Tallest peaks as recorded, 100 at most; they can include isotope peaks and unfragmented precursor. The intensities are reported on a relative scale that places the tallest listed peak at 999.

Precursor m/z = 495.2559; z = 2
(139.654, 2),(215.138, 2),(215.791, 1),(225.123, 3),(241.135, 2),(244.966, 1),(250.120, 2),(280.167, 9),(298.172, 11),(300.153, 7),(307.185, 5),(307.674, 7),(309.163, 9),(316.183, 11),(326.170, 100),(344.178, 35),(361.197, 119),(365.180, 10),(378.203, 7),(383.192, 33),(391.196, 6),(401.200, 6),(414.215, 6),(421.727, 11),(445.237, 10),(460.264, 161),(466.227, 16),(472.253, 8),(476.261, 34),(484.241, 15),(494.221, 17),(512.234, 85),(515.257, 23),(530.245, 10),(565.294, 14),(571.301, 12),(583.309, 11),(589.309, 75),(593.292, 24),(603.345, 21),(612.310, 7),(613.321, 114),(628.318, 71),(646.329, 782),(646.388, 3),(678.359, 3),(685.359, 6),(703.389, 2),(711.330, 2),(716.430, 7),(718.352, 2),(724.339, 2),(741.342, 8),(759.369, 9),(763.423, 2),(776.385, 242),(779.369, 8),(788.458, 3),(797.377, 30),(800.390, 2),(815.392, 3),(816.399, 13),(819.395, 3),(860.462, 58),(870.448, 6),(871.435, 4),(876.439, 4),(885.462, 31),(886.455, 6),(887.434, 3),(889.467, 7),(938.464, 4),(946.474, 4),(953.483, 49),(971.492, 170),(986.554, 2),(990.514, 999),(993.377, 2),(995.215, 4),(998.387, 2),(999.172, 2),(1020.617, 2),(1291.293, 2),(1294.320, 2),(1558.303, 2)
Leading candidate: EK(hib)GEVWR
How sure: probable, 90%
Mods: hydroxyisobutyrylation on K2
Formula: C44H68N12O14
Theoretical neutral mass: 988.4978 Da
Explained intensity: 44%
Bonds covered: 6 of 6
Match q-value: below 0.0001
Order not shown by the fragments: none
Peak assignments: 316.183 -> a2, 326.170 -> b2-H2O, 344.178 -> b2, 361.197 -> y2, 383.192 -> b3-H2O, 401.200 -> b3, 421.727 -> y6-H2O++, 460.264 -> y3, 512.234 -> b4-H2O, 530.245 -> b4, 571.301 -> y4-H2O, 589.309 -> y4, 628.318 -> y5-H2O, 646.329 -> y5, 797.377 -> b6-H2O, 815.392 -> b6, 860.462 -> y6

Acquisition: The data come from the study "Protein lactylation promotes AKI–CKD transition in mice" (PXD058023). Species sampled: Mus musculus. Experimental condition: material: kidney. Digestion enzyme: trypsin. Note that the instrument was timsTOF Pro. These are deconvoluted peaks, so an ion of higher charge, the precursor included, can appear at its 1+ m/z.